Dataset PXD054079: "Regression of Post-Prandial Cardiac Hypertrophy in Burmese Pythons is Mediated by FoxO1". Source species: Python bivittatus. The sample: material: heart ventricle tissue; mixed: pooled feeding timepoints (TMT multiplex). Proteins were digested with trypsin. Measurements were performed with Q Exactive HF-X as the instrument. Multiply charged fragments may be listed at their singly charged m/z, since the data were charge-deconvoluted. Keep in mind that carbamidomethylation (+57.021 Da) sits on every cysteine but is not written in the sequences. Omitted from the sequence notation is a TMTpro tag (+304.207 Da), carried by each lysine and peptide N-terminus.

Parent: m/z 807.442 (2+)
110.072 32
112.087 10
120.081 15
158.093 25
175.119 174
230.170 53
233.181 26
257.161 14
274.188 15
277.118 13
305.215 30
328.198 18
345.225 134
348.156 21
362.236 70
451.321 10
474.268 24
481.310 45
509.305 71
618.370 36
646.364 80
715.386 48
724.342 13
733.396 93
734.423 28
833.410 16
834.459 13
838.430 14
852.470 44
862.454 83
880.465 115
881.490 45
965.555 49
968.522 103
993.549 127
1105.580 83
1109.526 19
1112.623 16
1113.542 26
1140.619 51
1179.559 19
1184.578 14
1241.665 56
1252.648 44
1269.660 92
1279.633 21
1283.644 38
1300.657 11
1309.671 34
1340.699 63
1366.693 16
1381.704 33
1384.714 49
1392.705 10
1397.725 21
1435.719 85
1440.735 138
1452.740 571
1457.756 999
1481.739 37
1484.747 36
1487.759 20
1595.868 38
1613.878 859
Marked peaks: y_1 = 175.119, y_2 = 274.188, y_3 = 345.225, y_4 = 474.268, y_6 = 734.423, y_7 = 881.490, y_8 = 968.522, y_9 = 1105.580, y_10 = 1252.648, b_1 = 362.236, b_2 = 509.305, b_3 = 646.364, b_4 = 733.396, b_5 = 880.465, b_6 = 993.549, b_7 = 1140.619, b_8 = 1269.660, b_9 = 1340.699, y_1-NH3 = 158.093, y_2-NH3 = 257.161, y_3-NH3 = 328.198, b_4-H2O = 715.386, b_5-H2O = 862.454, a_2 = 481.310, a_3 = 618.370, a_5 = 852.470, a_6 = 965.555, a_7 = 1112.623, a_8 = 1241.665, prec = 1613.878, internal FEA = 348.156, imm(H) = 110.072, imm(R-NH3) = 112.087, imm(F) = 120.081, cleaved tag = 305.215
Suggested sequence: GFHSFIFEAVR - 0.99
Monoisotopic mass: 1612.8687 Da | Explained intensity: 54% | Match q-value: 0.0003 | Protein match: Myotilin isoform X1 (MYOT, A0A9F2NW81) | Location: 323-333 | Species: Python bivittatus | Observed mass: 1612.869 Da